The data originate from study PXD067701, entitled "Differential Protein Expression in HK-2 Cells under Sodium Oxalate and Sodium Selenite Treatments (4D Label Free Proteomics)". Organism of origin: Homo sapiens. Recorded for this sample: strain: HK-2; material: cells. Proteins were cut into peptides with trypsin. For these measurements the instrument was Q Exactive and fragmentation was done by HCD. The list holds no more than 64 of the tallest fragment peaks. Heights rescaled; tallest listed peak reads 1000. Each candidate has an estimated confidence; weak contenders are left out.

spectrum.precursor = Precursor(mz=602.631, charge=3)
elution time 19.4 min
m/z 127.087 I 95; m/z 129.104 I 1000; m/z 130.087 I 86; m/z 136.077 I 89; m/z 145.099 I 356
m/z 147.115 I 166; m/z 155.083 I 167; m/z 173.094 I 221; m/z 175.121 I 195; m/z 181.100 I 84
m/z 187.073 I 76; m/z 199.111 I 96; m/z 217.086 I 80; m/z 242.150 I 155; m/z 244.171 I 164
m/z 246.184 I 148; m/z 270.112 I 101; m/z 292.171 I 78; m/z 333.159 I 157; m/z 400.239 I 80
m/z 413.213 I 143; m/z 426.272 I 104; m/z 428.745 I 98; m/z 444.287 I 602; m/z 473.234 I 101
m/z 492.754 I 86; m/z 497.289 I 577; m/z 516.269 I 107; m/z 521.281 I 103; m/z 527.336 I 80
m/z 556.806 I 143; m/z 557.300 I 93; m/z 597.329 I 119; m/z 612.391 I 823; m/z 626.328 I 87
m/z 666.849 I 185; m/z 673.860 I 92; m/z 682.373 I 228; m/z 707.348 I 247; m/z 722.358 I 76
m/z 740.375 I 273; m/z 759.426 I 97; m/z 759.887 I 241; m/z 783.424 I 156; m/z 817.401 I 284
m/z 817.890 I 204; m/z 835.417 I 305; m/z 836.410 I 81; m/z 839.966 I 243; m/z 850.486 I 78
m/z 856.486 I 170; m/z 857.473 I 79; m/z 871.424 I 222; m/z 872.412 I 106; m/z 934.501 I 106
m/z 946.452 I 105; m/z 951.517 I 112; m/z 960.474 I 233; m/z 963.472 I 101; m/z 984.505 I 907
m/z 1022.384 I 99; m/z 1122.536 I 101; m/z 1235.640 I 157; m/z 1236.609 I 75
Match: ATDGEGYKPC[Carbamidomethyl]DPQVIR
Confidence: 0.90
Other candidates: none
Mods: carbamidomethylation on C10
Chemical formula: C76H120N22O27S
Calculated monoisotopic mass: 1804.8414 Da
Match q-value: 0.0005
Protein match: Spectrin beta chain, non-erythrocytic 1 (SPTBN1, Q01082)
Taxon: Homo sapiens
Specificity: one end was not made by the enzyme
Order not fixed by the main ion series: A1-T2, G4-E5, G6-Y7, P9-D11, P12-I15
Marked peaks:
mz,ion
136.077,Y immonium
145.099,a2
155.083,b2-H2O
173.094,b2
175.121,y1
270.112,b3-H2O
492.754,y8 2+
556.806,y9 2+
612.391,y5
666.849,y11 2+
722.358,y12-H2O 2+
759.887,y13 2+
817.401,y14 2+
984.505,y8